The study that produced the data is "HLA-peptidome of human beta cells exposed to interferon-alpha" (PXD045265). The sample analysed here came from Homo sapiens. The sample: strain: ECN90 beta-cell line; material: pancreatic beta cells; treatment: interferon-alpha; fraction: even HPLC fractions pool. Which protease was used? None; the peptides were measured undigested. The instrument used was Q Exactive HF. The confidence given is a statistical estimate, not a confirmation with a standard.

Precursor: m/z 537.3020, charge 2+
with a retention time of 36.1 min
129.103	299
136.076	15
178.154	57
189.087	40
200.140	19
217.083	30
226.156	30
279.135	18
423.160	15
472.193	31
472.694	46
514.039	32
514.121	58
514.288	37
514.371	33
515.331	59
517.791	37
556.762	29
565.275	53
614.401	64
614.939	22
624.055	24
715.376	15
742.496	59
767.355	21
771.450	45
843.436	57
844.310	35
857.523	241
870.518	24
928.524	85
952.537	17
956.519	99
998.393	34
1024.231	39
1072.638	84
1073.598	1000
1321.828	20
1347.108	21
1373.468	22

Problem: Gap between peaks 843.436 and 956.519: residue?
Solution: That is a gap of 113.083, so it matches leucine or isoleucine (L/I) (residue mass 113.084).

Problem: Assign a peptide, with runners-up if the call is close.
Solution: SEDKVRQLV, very high, 99%

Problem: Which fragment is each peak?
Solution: a2 189.087, b2 217.083, y4 515.331, y5 614.401, b6 715.376, y6 742.496, b7 843.436, y7 857.523, a8 928.524, b8 956.519, precursor 1073.598

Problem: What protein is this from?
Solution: F-box/LRR-repeat protein 18 (FBXL18, Q96ME1), residues 81 to 89.